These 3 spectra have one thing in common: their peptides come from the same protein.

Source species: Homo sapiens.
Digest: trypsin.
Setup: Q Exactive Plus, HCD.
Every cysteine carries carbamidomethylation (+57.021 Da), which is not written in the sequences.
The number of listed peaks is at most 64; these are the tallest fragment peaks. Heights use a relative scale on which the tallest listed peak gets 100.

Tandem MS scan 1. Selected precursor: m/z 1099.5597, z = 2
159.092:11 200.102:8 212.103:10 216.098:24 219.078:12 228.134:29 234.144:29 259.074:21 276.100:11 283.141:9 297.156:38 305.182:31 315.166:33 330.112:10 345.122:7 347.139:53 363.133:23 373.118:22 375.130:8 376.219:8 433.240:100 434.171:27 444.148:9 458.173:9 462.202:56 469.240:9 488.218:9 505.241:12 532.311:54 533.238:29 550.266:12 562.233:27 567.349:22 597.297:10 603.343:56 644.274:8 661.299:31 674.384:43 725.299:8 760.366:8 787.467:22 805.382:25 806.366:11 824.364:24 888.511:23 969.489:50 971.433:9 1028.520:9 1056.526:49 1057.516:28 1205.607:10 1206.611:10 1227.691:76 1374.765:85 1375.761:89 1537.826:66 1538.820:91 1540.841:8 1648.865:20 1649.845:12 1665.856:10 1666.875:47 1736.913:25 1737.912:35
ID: VSQM[+15.9949]AQYFEPLTLAAVGAASK
Chance of being right: 99%
Ion assignments:
ion	m/z
y_2	234.144
y_3	305.182
y_4	376.219
y_5	433.240
y_6	532.311
y_7	603.343
y_8	674.384
y_9	787.467
y_10	888.511
y_13	1227.691
y_14	1374.765
y_15	1537.826
y_17	1736.913
b_3	315.166
b_4	462.202
b_5	533.238
b_6	661.299
b_7	824.364
b_8	971.433
y_16-17	1648.865
b_3-18	297.156
b_5-64	469.240
b_6-64	597.297
b_6-17	644.274
b_7-64	760.366
a_5	505.241
internal AQ	200.102
internal SQ	216.098
internal M[+15.9949]A	219.078
internal AVG	228.134
internal QM[+15.9949]	276.100
internal SQM[+15.9949]-18	345.122
internal QM[+15.9949]A	347.139
internal SQM[+15.9949]	363.133
internal SQM[+15.9949]A	434.171
internal PLTLAA	567.349
y_14 iso1	1375.761
y_15 iso1	1538.820
y_17 iso1	1737.912

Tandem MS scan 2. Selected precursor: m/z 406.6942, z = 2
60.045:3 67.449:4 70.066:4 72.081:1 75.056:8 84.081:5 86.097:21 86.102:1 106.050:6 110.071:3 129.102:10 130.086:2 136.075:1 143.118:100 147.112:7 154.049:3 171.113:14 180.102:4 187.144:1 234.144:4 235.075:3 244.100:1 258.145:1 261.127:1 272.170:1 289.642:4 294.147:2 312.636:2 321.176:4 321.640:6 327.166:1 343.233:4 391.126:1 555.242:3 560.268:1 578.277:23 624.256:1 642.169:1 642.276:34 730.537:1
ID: GISM[+15.9949]SSSK
Chance of being right: 99%
Ion assignments:
ion	m/z
y_1	147.112
y_2	234.144
y_3	321.176
y_5	555.242
y_6	642.276
y_6(2+)	321.640
b_2	171.113
b_3	258.145
y_1-18	129.102
y_1-17	130.086
y_6-64	578.277
y_6-64(2+)	289.642
y_6-18(2+)	312.636
a_2	143.118
internal SM[+15.9949]	235.075
immonium S	60.045
immonium K-17	84.081
immonium L/I	86.097

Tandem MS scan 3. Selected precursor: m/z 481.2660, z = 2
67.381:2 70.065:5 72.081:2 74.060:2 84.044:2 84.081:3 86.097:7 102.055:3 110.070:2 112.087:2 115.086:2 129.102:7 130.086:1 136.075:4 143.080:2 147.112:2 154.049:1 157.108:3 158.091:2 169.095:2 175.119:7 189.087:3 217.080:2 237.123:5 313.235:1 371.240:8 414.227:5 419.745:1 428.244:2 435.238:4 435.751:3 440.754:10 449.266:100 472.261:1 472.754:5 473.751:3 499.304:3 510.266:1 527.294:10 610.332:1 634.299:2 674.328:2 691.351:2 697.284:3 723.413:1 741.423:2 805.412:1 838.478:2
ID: RAIADM[+15.9949]LR
Chance of being right: 99%
Ion assignments:
ion	m/z
y_1	175.119
y_3	435.238
b_5	527.294
b_6	674.328
y_1-18	157.108
y_1-17	158.091
y_3-64	371.240
y_7-64	741.423
b_5-17	510.266
b_6-64	610.332
b_7-64	723.413
a_3	313.235
precursor-64(2+)	449.266
precursor-18(2+)	472.261
precursor-17(2+)	472.754
immonium L/I	86.097
immonium R-17	112.087

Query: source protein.
Talin-1 (TLN1, Q9Y490).